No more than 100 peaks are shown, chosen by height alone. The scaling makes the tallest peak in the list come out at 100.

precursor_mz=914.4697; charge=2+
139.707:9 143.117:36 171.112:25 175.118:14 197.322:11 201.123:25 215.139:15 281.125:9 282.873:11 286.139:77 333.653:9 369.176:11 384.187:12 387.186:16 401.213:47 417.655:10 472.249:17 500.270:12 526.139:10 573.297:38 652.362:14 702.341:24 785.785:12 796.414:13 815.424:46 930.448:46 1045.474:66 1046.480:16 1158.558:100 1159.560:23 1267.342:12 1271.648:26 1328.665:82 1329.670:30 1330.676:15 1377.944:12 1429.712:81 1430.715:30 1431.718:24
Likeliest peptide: GLDITGLLDDLETAPER (confidence 0.99)
Modified residues: none
Elemental formula: C78H130N20O30
Calculated monoisotopic mass: 1826.9262 Da
Precursor mass error: -0.7 ppm
Share of listed intensity explained: 86%
Protein: Aspartate aminotransferase (GOT1, A0A671WT87)
Location: 169-185
Species: Sparus aurata
Precursor neutral mass: 1826.925 Da
Marked peaks:
143.117,a(2)
171.112,b(2)
175.118,y(1)
215.139,IT internal
286.139,b(3)
384.187,y(3)-NH3
387.186,DITG internal
401.213,y(3)
472.249,y(4)
500.270,b(5)
573.297,y(5)
652.362,b(7)-H2O
702.341,y(6)
815.424,y(7)
930.448,y(8)
1045.474,y(9)
1046.480,y(9) iso1
1158.558,y(10)
1159.560,y(10) iso1
1271.648,y(11)
1328.665,y(12)
1329.670,y(12) iso1
1330.676,y(12) iso2
1429.712,y(13)
1430.715,y(13) iso1
1431.718,y(13) iso2

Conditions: This sample is of Sparus aurata origin. Conditions of this sample: material: skin mucus; treatment: hypoxia. The protease used was trypsin. Measured on Q Exactive.